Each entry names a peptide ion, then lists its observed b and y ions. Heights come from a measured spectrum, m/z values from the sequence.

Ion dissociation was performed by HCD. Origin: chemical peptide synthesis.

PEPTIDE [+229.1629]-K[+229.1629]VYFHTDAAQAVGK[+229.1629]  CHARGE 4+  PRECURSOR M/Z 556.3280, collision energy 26
(266.686,9) = y3 2+,
(366.234,2) = y5 2+,
(376.276,11) = y1,
(412.250,2) = b6 3+,
(433.297,97) = y2,
(450.592,19) = b7 3+,
(474.271,31) = b8 3+,
(497.950,36) = b9 3+,
(498.818,2) = b4 2+,
(532.366,48) = y3,
(540.636,100) = b10 3+,
(545.309,2) = y9 2+,
(564.315,72) = b11 3+,
(567.347,4) = b5 2+,
(597.338,4) = b12 3+,
(603.403,35) = y4,
(617.871,2) = b6 2+,
(675.385,13) = b7 2+,
(710.903,17) = b8 2+,
(731.461,6) = y5,
(746.422,45) = b9 2+,
(802.498,2) = y6,
(810.451,23) = b10 2+,
(845.969,24) = b11 2+

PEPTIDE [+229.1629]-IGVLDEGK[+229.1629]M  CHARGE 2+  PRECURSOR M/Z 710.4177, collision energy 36
(343.254,100) = b1,
(400.276,42) = b2,
(499.344,60) = b3,
(507.316,16) = y2,
(564.338,51) = y3,
(612.428,27) = b4,
(635.892,31) = b8 2+,
(693.380,86) = y4,
(727.455,80) = b5,
(808.407,30) = y5,
(856.498,18) = b6,
(913.519,6) = b7,
(921.491,36) = y6,
(1020.560,8) = y7,
(1077.581,62) = y8